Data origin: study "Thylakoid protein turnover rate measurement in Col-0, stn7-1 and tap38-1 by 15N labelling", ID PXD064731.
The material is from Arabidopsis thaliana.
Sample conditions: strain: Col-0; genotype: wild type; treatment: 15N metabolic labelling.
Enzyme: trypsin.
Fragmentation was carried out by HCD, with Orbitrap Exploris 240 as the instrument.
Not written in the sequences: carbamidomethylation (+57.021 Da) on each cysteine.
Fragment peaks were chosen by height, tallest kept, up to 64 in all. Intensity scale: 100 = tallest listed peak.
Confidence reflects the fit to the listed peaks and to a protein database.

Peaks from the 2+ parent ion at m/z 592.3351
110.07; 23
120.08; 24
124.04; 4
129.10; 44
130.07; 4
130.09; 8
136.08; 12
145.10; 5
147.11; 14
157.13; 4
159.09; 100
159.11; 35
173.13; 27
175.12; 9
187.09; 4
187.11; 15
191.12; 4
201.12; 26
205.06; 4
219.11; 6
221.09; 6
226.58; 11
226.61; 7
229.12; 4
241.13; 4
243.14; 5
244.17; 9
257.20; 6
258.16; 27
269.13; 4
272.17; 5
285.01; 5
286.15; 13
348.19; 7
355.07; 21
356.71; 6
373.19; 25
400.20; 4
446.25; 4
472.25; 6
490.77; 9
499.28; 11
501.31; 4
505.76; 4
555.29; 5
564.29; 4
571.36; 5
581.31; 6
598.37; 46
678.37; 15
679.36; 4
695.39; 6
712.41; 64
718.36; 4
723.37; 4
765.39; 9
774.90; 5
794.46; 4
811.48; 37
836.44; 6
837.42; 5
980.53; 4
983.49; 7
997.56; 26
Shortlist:
  SVWVNPTRPK | 99%
PTMs: none; Elemental formula: C54H86N16O14; Monoisotopic mass: 1182.6509 Da; Precursor error: +4.0 ppm; Share of listed intensity explained: 62%; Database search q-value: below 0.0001; Protein: Pentatricopeptide repeat-containing protein At5g46580, chloroplastic (At5g46580, Q9LS25); Residues whose order the peaks leave open: S1-V2, T7-R8
Peak annotations:
| m/z | ion |
|---|---|
| 159.09 | immonium W |
| 712.41 | y6 |
| 598.37 | y5 |
| 129.10 | y1-H2O |
| 811.48 | y7 |
| 159.11 | a2 |
| 258.16 | int VW-CO |
| 997.56 | y8 |
| 373.19 | b3 |
| 187.11 | b2 |
| 147.11 | y1 |
| 286.15 | int VW |
| 499.28 | y8++ |
| 490.77 | y8-NH3++ |
| 244.17 | y2 |
| 130.09 | y1-NH3 |
| 348.19 | y6-NH3++ |
| 472.25 | b4 |
| 695.39 | y6-NH3 |
| 356.71 | y6++ |
| 400.20 | int WVN |
| 980.53 | y8-NH3 |
| 794.46 | y7-NH3 |
| 501.31 | y4 |